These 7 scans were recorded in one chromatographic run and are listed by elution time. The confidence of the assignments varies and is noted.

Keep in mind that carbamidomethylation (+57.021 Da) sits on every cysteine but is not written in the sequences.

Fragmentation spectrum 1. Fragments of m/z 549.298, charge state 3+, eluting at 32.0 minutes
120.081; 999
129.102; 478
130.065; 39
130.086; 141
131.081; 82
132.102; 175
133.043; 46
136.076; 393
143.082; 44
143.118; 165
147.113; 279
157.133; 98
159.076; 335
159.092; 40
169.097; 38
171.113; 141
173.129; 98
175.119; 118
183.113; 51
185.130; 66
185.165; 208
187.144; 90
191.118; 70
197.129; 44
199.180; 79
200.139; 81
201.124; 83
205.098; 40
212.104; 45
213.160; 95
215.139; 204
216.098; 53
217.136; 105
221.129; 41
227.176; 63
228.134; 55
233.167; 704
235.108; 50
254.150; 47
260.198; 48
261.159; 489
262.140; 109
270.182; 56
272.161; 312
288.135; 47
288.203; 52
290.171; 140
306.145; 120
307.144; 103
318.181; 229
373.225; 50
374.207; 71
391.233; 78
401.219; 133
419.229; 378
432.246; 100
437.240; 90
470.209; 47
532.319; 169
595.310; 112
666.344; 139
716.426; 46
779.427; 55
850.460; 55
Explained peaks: none
Proposed peptide: none found

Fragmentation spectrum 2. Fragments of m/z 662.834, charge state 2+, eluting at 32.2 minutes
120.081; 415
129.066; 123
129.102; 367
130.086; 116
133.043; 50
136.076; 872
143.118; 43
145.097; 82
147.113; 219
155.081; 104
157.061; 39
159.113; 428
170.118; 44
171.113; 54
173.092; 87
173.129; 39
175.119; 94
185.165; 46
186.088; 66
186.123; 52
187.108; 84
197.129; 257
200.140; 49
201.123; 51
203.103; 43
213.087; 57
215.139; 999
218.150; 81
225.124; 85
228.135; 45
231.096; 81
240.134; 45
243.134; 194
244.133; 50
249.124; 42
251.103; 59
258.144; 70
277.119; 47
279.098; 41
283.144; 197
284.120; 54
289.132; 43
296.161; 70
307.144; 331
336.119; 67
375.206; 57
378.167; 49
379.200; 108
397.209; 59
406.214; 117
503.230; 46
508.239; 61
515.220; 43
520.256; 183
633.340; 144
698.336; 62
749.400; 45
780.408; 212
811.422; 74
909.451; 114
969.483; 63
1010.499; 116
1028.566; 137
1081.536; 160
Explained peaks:
* 215.139 = a2
* 120.081 = Imm-F
* 129.102 = y1-H2O
* 307.144 = y2
* 147.113 = y1
* 780.408 = y6
* 243.134 = b2
* 520.256 = y4
* 1081.536 = y9
* 633.340 = y5
* 406.214 = y3
* 1010.499 = y8
* 130.086 = y1-NH3
* 909.451 = y7
* 155.081 = internal AT-H2O
* 173.092 = internal AT
* 225.124 = b2-H2O
* 145.097 = internal AT-CO
* 231.096 = internal TE
* 296.161 = b3-H2O
* 397.209 = b4-H2O
* 375.206 = internal FLN
* 213.087 = internal TE-H2O
* 133.043 = Imm-C(cam)
* 378.167 = internal TEF
* 200.140 = internal LN-CO
* 277.119 = internal EF
* 503.230 = y4-NH3
* 228.135 = internal LN
* 289.132 = y2-H2O
* 203.103 = internal TE-CO
* 249.124 = internal EF-CO
Proposed peptide: EIATEFLNVCK selected as M+1 (0.99)

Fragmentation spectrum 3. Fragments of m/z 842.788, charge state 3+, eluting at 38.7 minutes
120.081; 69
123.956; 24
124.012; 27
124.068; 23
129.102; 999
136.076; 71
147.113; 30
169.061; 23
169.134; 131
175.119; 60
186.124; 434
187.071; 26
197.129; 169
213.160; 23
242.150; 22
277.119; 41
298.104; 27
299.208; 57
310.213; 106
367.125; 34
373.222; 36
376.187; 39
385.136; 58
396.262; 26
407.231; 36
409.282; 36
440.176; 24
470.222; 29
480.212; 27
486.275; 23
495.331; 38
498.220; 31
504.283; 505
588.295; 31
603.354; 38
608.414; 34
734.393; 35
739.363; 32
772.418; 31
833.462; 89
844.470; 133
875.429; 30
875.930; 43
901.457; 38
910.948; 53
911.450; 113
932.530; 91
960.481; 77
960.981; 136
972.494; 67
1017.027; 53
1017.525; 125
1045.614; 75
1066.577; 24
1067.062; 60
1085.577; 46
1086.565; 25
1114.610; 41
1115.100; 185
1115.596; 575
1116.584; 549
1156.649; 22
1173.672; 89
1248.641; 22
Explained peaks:
* 175.119 = y1
* 299.208 = b3
* 495.331 = b5
* 373.222 = y3
* 608.414 = b6
* 396.262 = b4
Proposed peptide: LGKPVIVATQMLESMTSNPRPTR (0.45) / LGKPVIVATQM[Oxidation]LESMTANPRPTR (0.10) / LGKPVIVATQMLESM[Oxidation]TANPRPTR (0.05) / something unlisted (0.40)

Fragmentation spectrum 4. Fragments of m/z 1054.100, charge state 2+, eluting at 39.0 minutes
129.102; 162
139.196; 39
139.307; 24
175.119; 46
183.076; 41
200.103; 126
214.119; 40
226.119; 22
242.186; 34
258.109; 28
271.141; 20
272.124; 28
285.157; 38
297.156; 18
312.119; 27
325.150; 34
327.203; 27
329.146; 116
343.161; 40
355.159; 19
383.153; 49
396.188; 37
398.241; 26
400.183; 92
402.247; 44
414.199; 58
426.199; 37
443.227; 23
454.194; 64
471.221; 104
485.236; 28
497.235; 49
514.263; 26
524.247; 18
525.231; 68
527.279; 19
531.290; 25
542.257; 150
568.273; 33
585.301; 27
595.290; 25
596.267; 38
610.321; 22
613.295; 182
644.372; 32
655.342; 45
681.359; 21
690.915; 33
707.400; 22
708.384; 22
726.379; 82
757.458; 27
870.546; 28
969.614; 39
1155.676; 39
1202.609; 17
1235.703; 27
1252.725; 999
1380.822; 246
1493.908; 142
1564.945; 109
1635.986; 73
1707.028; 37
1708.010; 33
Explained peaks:
* 1252.725 = y11
* 1380.822 = y12
* 613.295 = b7
* 542.257 = b6
* 1493.908 = y13
* 200.103 = b2
* 329.146 = b3
* 1564.945 = y14
* 471.221 = b5
* 400.183 = b4
* 726.379 = b8
* 1635.986 = y15
* 525.231 = b6-NH3
* 454.194 = b5-NH3
* 383.153 = b4-NH3
* 175.119 = y1
* 402.247 = y3
* 183.076 = b2-NH3
* 343.161 = internal EAAA
* 214.119 = internal AAA
* 969.614 = y8
* 1155.676 = y10
* 285.157 = internal AAAA
* 596.267 = b7-NH3
* 1707.028 = y16
* 242.186 = internal LK
* 690.915 = y12++
* 644.372 = y5
* 272.124 = internal EAA
* 870.546 = y7
* 258.109 = internal QE
* 327.203 = internal AAAL
* 757.458 = y6
* 585.301 = a7
* 312.119 = b3-NH3
* 1235.703 = y11-NH3
* 514.263 = y4-NH3
* 531.290 = y4
* 595.290 = b7-H2O
* 443.227 = a5
* 610.321 = b13-NH3++
* 524.247 = b6-H2O
Proposed peptide: AQEAAAALKPGEVLLLENLR selected as M+1 (0.99)

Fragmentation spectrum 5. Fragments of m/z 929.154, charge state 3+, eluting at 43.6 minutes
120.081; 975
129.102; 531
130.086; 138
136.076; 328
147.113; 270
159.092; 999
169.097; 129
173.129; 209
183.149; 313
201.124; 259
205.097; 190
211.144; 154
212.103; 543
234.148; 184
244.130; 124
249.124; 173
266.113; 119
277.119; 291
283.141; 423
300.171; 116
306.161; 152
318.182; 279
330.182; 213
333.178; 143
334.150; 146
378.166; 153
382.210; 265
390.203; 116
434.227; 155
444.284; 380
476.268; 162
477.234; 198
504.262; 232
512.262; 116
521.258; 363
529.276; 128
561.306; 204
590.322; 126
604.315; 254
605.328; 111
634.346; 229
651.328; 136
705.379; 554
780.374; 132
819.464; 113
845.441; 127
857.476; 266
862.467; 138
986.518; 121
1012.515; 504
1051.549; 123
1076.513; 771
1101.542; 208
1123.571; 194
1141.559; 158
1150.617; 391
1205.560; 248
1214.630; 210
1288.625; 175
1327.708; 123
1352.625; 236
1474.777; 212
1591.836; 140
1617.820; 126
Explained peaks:
* 120.081 = Imm-F
* 705.379 = y7
* 129.102 = y1-H2O
* 1150.617 = b10
* 521.258 = y5
* 147.113 = y1
* 201.124 = b2
* 634.346 = y6
* 330.182 = b3-H2O
* 173.129 = a2
* 477.234 = b4
* 1123.571 = y10
* 434.227 = y4
* 378.166 = internal TFE
* 333.178 = y3
* 130.086 = y1-NH3
* 590.322 = b5
* 1617.820 = y15-NH3
* 1051.549 = b9
* 390.203 = internal FEL
Proposed peptide: VTFELFADKVPITAEN[Deamidated]FRALSTGEK selected as M+1 (0.90)

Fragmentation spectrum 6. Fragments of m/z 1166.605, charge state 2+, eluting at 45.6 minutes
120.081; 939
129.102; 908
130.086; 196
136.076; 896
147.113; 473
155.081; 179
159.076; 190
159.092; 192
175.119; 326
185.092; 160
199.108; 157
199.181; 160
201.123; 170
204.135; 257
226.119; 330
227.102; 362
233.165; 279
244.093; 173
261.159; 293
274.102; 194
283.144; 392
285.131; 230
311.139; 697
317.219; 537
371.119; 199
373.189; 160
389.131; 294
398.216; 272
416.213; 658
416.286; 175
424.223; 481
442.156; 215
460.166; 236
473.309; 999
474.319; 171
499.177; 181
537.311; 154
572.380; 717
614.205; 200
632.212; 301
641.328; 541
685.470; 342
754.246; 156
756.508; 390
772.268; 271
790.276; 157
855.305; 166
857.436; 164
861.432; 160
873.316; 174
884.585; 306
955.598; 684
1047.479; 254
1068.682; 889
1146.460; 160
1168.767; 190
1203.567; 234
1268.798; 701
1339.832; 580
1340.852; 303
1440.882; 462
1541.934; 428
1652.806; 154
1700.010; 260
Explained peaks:
* 473.309 = y5
* 129.102 = y1-H2O
* 1068.682 = y11
* 572.380 = y6
* 1268.798 = y13
* 955.598 = y10
* 1339.832 = y14
* 317.219 = y3
* 147.113 = y1
* 1440.882 = y15
* 1541.934 = y16
* 756.508 = y8
* 685.470 = y7
* 632.212 = b7
* 389.131 = b4
* 772.268 = b9-H2O
* 1700.010 = y18
* 460.166 = b5
* 442.156 = b5-H2O
* 614.205 = b7-H2O
* 371.119 = b4-H2O
* 130.086 = y1-NH3
* 274.102 = b3
* 159.076 = b2
* 499.177 = b6-H2O
* 416.286 = y4
* 873.316 = b10-H2O
* 244.093 = internal DAG
* 201.123 = internal TV
* 1146.460 = b13-H2O
* 790.276 = b9
Proposed peptide: TGDDAGDGTTTATVLAQAIVGVGLK selected as M+1 (0.99)

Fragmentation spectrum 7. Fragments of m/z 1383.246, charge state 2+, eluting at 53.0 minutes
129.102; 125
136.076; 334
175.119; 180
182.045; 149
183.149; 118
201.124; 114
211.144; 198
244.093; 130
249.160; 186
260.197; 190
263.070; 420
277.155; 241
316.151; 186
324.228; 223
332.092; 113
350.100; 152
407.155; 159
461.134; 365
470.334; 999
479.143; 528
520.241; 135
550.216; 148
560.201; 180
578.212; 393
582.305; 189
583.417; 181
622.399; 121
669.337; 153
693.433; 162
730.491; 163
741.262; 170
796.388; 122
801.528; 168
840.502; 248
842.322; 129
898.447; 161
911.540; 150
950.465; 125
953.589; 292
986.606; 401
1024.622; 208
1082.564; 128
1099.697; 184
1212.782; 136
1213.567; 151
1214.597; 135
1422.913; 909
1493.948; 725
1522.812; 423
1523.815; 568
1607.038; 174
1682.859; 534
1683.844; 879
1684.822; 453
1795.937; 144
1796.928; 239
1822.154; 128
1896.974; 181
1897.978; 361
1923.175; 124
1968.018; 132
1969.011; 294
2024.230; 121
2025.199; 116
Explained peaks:
* 470.334 = y4
* 1422.913 = y13
* 1493.948 = y14
* 479.143 = b4
* 263.070 = b2
* 986.606 = y9
* 578.212 = b5
* 461.134 = b4-H2O
* 136.076 = Imm-Y
* 953.589 = y18-NH3++
* 324.228 = internal PLL
* 211.144 = internal PL
* 260.197 = y2
* 316.151 = internal SEV
* 1099.697 = y10
* 583.417 = y5
* 560.201 = b5-H2O
* 1607.038 = y15
* 741.262 = b6
* 801.528 = y7
* 730.491 = y6
* 350.100 = b3
* 550.216 = a5
* 1212.782 = y11
* 842.322 = b7
* 1822.154 = y17
* 129.102 = y1-H2O
* 1923.175 = y18
* 2024.230 = y19
* 183.149 = internal PL-CO
* 332.092 = b3-H2O
Proposed peptide: DM[Oxidation]SEVYTTNTIAPLLLGQAFLPLLK selected as M+1 (0.99)

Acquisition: The enzyme used for digestion was trypsin. Instrument and fragmentation method: Q Exactive HF, HCD.